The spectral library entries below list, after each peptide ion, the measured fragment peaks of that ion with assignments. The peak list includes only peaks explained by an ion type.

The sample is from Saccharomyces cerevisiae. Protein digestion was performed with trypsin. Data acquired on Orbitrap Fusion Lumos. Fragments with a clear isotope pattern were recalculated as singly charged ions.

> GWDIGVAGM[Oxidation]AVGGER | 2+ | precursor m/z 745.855
	955.497; 100 <y11-CH4SO>
	1019.497; 86 <y11>
	359.136; 67 <b3>
	799.408; 66 <y9-CH4SO>
	863.406; 66 <y9>
	728.371; 43 <y8-CH4SO>
	792.369; 42 <y8>
	244.108; 35 <b2>
	418.205; 25 <y4>
	962.474; 21 <y10>
	898.475; 19 <y10-CH4SO>
	1183.611; 17 <y13-CH4SO>
	1068.581; 17 <y12-CH4SO>
	216.113; 15 <a2>
	1132.579; 15 <y12>
	588.312; 13 <y6>
	1247.611; 9 <y13>
	286.141; 9 <DIG internal>
	517.274; 9 <y5>
	529.241; 7 <b5>
	735.352; 6 <y7>
	671.349; 5 <y7-CH4SO>
Estimated probability: 0.90

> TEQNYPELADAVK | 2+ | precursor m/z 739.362
	842.463; 100 <y8>
	1005.524; 23 <y9>
	1119.569; 20 <y10>
	1229.617; 15 <y11-H2O>
	203.103; 13 <a2>
	231.098; 11 <b2>
	1230.601; 9 <y11-NH3>
	597.289; 8 <PELADA internal>
	616.368; 8 <y6>
	526.252; 8 <PELAD internal>
	636.264; 7 <b5>
	503.283; 7 <y5>
	473.201; 6 <b4>
	359.157; 5 <b3>
	432.246; 5 <y4>
	745.411; 5 <y7>
	340.188; 5 <PEL internal>
	317.219; 5 <y3>
	1247.628; 4 <y11>
	456.173; 4 <b4-NH3>
	406.173; 4 <QNY internal>
Estimated probability: 0.99

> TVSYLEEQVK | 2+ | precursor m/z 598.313
	995.506; 100 <y8>
	201.123; 25 <b2>
	745.410; 25 <y6>
	908.474; 17 <y7>
	632.327; 14 <y5>
	223.108; 9 <SY-CO internal>
	503.284; 8 <y4>
	251.103; 5 <SY internal>
	288.156; 5 <b3>
	270.145; 4 <b3-H2O>
	374.240; 4 <y3>
	357.214; 3 <y3-NH3>
	493.230; 3 <SYLE internal>
	977.497; 3 <y8-H2O>
	364.188; 3 <SYL internal>
	243.134; 3 <LE internal>
	387.152; 2 <EEQ internal>
	258.108; 2 <EQ internal>
	369.141; 2 <EEQ-H2O internal>
	246.182; 2 <y2>
	356.230; 2 <y3-H2O>
	485.272; 2 <y4-H2O>
	614.317; 2 <y5-H2O>
	978.482; 2 <y8-NH3>
	433.209; 2 <b4-H2O>
	215.139; 1 <LE-CO internal>
	259.093; 1 <EE internal>
	228.135; 1 <QV internal>
	187.108; 1 <VS internal>
	406.195; 1 <YLE internal>
	200.139; 1 <QV-CO internal>
	241.082; 1 <EE-H2O internal>
Estimated probability: 0.99